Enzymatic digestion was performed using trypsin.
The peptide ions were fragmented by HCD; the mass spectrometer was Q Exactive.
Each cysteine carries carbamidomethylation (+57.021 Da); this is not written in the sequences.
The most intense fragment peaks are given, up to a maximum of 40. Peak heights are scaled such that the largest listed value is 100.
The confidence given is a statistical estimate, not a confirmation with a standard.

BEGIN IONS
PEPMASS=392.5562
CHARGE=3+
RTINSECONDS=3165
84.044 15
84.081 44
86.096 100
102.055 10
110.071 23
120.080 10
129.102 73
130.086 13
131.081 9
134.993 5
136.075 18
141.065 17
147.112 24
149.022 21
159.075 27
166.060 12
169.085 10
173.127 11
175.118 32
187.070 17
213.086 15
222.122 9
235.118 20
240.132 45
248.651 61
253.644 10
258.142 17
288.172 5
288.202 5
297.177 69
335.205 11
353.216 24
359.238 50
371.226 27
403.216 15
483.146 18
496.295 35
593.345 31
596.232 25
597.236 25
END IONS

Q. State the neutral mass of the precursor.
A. Take the m/z, subtract 1.00728, multiply what remains by 3, and you get 1174.647 Da.

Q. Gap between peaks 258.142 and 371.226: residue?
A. The residue mass of leucine or isoleucine (L/I) is 113.084, which matches the gap of 113.084.

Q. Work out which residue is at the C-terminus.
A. Arginine, symbol R.

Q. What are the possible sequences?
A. EKIPDPHALR
How sure: very high, 99%

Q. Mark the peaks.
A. 84.044 [E-H2O immonium]; 84.081 [K-NH3 immonium]; 86.096 [L/I immonium]; 102.055 [a1]; 110.071 [H immonium]; 175.118 [y1]; 213.086 [internal PD]; 235.118 [internal PH]; 240.132 [b2-H2O]; 248.651 [y4++]; 258.142 [b2]; 288.202 [y2]; 297.177 [y5++]; 353.216 [b3-H2O]; 359.238 [y3]; 371.226 [b3]; 403.216 [y7++]; 496.295 [y4]; 593.345 [y5]

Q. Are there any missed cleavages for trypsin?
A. The chain stayed uncut after K2, which makes 1.